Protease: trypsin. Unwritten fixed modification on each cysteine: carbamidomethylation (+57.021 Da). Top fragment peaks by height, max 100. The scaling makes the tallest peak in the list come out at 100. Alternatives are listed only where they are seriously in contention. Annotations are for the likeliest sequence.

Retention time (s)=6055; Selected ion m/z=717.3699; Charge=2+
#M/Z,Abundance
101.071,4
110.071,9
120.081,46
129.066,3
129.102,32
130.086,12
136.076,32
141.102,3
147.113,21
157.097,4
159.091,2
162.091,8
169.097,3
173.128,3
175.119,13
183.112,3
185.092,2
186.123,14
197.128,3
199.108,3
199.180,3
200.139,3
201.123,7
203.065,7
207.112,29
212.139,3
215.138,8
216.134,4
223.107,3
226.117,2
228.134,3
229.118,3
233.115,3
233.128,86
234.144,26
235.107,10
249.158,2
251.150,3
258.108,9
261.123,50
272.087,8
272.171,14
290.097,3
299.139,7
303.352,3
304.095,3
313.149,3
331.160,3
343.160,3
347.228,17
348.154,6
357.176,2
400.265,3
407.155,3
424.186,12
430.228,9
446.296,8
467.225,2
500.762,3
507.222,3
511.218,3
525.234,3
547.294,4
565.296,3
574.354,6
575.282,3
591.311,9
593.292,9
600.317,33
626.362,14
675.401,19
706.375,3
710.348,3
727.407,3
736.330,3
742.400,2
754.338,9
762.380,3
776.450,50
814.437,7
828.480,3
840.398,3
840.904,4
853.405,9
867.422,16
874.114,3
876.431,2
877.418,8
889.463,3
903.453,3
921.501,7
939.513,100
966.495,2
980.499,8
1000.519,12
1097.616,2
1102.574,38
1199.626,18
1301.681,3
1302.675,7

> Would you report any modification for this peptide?
None.

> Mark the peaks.
101.071	immonium Q
120.081	immonium F
129.102	y(1)-H2O
130.086	y(1)-NH3
136.076	immonium Y
147.113	y(1)
157.097	internal SP-CO
173.128	internal IS-CO
183.112	internal IS-H2O
185.092	internal SP
200.139	internal QV-CO
201.123	internal IS
207.112	a(2)
216.134	y(2)-H2O
228.134	internal QV
233.128	internal PY-CO
234.144	y(2)
235.107	b(2)
261.123	internal PY
313.149	internal TTQ-H2O
331.160	internal TTQ
347.228	y(3)
348.154	internal SPY
424.186	internal PYY
430.228	internal TTQV
446.296	y(4)
511.218	internal SPYY
525.234	internal PYYT
574.354	y(5)
591.311	y(10)-H2O^2
600.317	y(10)^2
675.401	y(6)
754.338	internal PYYTTQ
776.450	y(7)
921.501	y(8)-H2O
939.513	y(8)
1102.574	y(9)
1199.626	y(10)

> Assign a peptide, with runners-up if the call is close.
FSPYYTTQVISK
Match probability: 0.99